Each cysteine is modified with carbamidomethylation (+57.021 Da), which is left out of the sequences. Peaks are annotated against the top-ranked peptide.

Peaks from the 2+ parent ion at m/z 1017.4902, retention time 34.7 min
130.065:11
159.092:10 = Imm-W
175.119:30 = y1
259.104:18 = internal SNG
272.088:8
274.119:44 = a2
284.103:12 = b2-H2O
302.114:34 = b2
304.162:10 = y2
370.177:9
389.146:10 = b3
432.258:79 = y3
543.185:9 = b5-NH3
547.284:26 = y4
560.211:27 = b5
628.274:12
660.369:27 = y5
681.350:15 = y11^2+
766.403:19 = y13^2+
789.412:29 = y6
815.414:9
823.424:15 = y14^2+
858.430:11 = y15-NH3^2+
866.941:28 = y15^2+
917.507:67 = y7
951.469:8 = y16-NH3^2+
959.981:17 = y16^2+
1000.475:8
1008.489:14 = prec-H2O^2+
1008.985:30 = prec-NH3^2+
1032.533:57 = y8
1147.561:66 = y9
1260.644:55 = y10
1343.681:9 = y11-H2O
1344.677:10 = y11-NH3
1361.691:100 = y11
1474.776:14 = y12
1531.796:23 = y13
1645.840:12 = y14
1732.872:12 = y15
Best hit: DWSNGLTLDDKEIDKER, probability 0.99
PTMs: none
Formula: C86H136N24O33
Backbone bonds with an ion: 16 of 16
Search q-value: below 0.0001
Measured neutral mass: 2032.966 Da
Order not fixed by the main ion series: none

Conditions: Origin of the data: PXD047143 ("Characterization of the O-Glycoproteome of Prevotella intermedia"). Sample: Prevotella intermedia ATCC 25611 = DSM 20706. Recorded for this sample: strain: ATCC 25611. The digesting enzyme was trypsin. Instrument | Orbitrap Fusion Lumos.